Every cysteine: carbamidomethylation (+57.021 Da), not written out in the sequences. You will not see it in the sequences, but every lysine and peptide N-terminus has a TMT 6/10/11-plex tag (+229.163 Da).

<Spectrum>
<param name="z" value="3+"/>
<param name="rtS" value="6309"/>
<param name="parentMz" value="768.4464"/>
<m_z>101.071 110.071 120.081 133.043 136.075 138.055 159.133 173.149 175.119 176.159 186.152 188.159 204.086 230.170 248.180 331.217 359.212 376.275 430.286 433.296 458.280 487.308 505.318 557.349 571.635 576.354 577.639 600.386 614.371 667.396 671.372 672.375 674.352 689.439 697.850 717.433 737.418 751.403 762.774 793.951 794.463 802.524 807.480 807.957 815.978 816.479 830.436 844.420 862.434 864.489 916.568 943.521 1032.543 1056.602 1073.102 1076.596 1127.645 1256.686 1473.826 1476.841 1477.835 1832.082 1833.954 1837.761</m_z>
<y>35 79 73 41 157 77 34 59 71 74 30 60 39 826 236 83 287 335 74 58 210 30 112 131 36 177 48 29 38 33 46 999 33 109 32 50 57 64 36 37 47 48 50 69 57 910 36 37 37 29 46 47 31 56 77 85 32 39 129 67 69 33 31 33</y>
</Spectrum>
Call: EVVDPTKCNLLAEK - firm, 99%
Mods: only the fixed ones
Molecular formula: C93[13C]12H178N21[15N]3O30S
Calculated mass: 2302.3175 Da
Intensity explained: 69%
Backbone bonds with an ion: 12 of 13
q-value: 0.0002
Taxon: Bos taurus
Order not shown by the fragments: P5-T6
Interpreted peaks: 376.275 y(1)+, 505.318 y(2)+, 576.354 y(3)+, 689.439 y(4)+, 802.524 y(5)+, 916.568 y(6)+, 1076.596 y(7)+, 717.433 y(8)++, 816.479 y(10)++, 359.212 b(1)+, 458.280 b(2)+, 557.349 b(3)+, 672.375 b(4)+, 614.371 b(7)++, 751.403 b(9)++, 807.957 b(10)++, 864.489 b(11)++, 487.308 y(2)-H2O+, 807.480 y(10)-H2O++, 331.217 a(1)+, 430.286 a(2)+, 762.774 precursor-NH3+++, 830.436 internal PTKCN, 943.521 internal PTKCNL, 133.043 imm. C(cam), 230.170 whole tag

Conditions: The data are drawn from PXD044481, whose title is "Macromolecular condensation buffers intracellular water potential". Sample source (organism): Mus musculus. Experimental condition: material: primary lung fibroblasts; tmt channels: control, hypoosmotic, hyperosmotic, low temperature, high temperature (duplicates) mixed in one run. The peptides result from digestion with trypsin. The fragmentation method was HCD, and the measurements were made on Q Exactive.